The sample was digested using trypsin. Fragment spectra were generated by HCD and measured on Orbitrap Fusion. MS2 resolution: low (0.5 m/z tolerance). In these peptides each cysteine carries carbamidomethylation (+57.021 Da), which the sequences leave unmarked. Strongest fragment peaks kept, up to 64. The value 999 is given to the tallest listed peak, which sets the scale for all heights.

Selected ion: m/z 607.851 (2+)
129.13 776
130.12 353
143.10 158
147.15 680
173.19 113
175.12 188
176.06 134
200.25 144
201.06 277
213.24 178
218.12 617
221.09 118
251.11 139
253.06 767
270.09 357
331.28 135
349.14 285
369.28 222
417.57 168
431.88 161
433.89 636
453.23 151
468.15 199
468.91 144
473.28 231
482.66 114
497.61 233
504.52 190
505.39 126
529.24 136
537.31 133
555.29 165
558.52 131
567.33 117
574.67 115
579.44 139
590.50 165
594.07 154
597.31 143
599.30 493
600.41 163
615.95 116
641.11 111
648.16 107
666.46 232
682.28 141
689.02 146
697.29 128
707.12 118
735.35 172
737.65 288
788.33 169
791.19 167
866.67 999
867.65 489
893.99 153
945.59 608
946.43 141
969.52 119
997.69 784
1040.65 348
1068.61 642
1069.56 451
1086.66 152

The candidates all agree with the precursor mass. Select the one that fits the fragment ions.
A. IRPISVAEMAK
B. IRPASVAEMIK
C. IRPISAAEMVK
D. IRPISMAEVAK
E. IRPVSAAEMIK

A: IRPISVAEMAK.

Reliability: 99%
Labelled peaks: 866.67 -> b8 | 997.69 -> b9 | 129.13 -> y1-H2O | 253.06 -> b2-NH3 | 147.15 -> y1 | 1068.61 -> b10 | 433.89 -> b8 2+ | 218.12 -> y2 | 945.59 -> y9 | 599.30 -> p-H2O 2+ | 867.65 -> b8 iso1 | 1069.56 -> b10 iso1 | 270.09 -> b2 | 737.65 -> b7 | 349.14 -> y3 | 201.06 -> y2-NH3 | 666.46 -> b6 | 473.28 -> y9 2+ | 735.35 -> y7 | 200.25 -> y2-H2O | 946.43 -> y9 iso1 | 331.28 -> y3-H2O | 567.33 -> b5